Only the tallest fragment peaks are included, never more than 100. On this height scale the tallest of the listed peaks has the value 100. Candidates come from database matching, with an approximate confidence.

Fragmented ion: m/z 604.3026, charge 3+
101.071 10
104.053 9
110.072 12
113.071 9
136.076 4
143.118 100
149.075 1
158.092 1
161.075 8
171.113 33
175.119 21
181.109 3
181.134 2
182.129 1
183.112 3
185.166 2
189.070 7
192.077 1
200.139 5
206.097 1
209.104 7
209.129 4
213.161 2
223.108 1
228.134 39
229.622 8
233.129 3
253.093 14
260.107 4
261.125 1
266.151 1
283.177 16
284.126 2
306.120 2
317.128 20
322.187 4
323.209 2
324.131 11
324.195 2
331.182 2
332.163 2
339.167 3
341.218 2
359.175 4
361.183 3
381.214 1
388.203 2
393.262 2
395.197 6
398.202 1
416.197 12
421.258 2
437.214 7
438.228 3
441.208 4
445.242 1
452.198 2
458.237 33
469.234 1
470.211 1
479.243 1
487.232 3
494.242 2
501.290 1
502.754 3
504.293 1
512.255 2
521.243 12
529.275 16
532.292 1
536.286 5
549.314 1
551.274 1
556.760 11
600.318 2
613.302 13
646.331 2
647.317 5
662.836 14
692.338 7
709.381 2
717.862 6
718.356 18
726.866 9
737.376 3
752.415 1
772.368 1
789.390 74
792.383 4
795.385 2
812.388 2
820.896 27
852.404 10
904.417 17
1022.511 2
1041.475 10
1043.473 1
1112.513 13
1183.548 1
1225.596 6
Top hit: GLGMQVIAHDPYAPADR (confidence 99%)
Modified residues: none | Monoisotopic mass: 1809.8832 Da | Matched intensity: 87% | Backbone bonds with an ion: 14 of 16 | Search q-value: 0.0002 | Protein match: D-3-phosphoglycerate dehydrogenase (AXG93_1333s1150, A0A176WQX5) | Protein positions: 249-265 | Species: Marchantia polymorpha | Order taken from the database: G1-L2, A15-D16
Peak labels:
- 101.071: imm. Q
- 104.053: imm. M
- 110.072: imm. H
- 136.076: imm. Y
- 143.118: a2
- 158.092: y1-NH3
- 161.075: int(GM-CO)
- 171.113: b2
- 175.119: y1
- 181.109: int(AH-CO)
- 185.166: int(VI-CO)
- 189.070: int(GM)
- 200.139: a3
- 209.104: int(AH)
- 213.161: int(VI)
- 228.134: b3
- 229.622: y4^2
- 233.129: int(PY-CO)
- 253.093: int(HD)
- 260.107: int(MQ)
- 261.125: int(PY)
- 284.126: int(PAD)
- 317.128: int(GMQ)
- 322.187: int(IAH)
- 324.131: int(AHD)
- 331.182: a4
- 332.163: int(PYA)
- 341.218: int(QVI)
- 359.175: b4
- 361.183: y3
- 395.197: y7^2
- 416.197: int(GMQV)
- 421.258: int(VIAH)
- 437.214: int(IAHD)
- 441.208: y4-NH3
- 445.242: b9-H2O^2
- 458.237: y4
- 470.211: b5-NH3
- 487.232: b5
- 502.754: b10-H2O^2
- 521.243: y9^2
- 529.275: y5
- 551.274: b11-H2O^2
- 556.760: y10^2
- 613.302: y11^2
- 662.836: y12^2
- 692.338: y6
- 717.862: y13-H2O^2
- 718.356: y13-NH3^2
- 726.866: y13^2
- 752.415: b8-H2O
- 772.368: y7-NH3
- 789.390: y7
- 792.383: y14^2
- 812.388: y15-NH3^2
- 820.896: y15^2
- 904.417: y8
- 1022.511: b10
- 1041.475: y9
- 1112.513: y10
- 1225.596: y11

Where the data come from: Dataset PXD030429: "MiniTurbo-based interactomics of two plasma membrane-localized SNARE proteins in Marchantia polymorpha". The sample material stems from Marchantia polymorpha. The digesting enzyme was trypsin. Acquisition: HCD on Q Exactive.